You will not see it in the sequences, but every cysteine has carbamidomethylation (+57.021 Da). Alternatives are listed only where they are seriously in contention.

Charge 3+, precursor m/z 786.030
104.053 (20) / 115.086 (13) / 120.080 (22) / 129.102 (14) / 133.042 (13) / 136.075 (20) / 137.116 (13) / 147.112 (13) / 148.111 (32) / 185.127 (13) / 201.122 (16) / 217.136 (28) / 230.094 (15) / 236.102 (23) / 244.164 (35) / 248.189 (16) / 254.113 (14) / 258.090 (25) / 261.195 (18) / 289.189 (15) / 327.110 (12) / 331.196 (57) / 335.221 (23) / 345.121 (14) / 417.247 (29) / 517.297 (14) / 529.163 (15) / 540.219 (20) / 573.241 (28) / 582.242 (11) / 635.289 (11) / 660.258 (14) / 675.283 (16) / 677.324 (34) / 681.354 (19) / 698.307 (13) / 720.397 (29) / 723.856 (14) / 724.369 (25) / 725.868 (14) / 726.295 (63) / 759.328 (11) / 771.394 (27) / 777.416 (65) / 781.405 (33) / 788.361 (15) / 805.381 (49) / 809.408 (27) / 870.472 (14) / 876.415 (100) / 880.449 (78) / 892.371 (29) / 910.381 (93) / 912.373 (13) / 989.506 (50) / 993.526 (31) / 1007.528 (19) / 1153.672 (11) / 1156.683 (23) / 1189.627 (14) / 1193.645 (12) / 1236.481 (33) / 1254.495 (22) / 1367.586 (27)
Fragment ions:
147.112 → y1 +K
244.164 → y2 +P
331.196 → y3 +S
517.297 → y5 +SV
677.324 → y6 +C
805.381 → y7 +Q
876.415 → y8 +A
989.506 → y9 +L
1189.627 → y11 +SL
723.856 → y13++ +PC
540.219 → b5
726.295 → b6 +W
910.381 → b8 +PS
1254.495 → b11 +PCS
1367.586 → b12 +L
129.102 → y1-H2O
788.361 → y7-NH3
892.371 → b8-H2O
1236.481 → b11-H2O
698.307 → a6
185.127 → int LA
201.122 → int SL
230.094 → int PC-CO
258.090 → int PC
327.110 → int SPC-H2O
345.121 → int SPC
133.042 → immonium C(cam)
Peptide call: APNPCWPSPCSLLAQCSVSPK
Posterior probability: 99%
Elemental formula: C101H158N28O31S3; Monoisotopic mass: 2355.0810 Da; Explained intensity: 50%; Bond coverage: 13 of 20; Protein: Stabilin-1 (STAB1, Q9NY15); Protein's organism: Homo sapiens; Precursor neutral mass: 2355.068 Da; Residues whose order the peaks leave open: A1-C5, P7-S8, P9-C10, S17-V18

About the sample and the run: The origin of the sample is Homo sapiens. Conditions of this sample: extract: whole proteome; method: triplex SILAC (light/medium/heavy), basic reversed-phase fractionation, Q Exactive; silac mix: light lenalidomide 1 uM, medium lenalidomide 10 uM, heavy DMSO; fraction: 21. Peptides were generated by digestion with trypsin. Peptide fragmentation: HCD.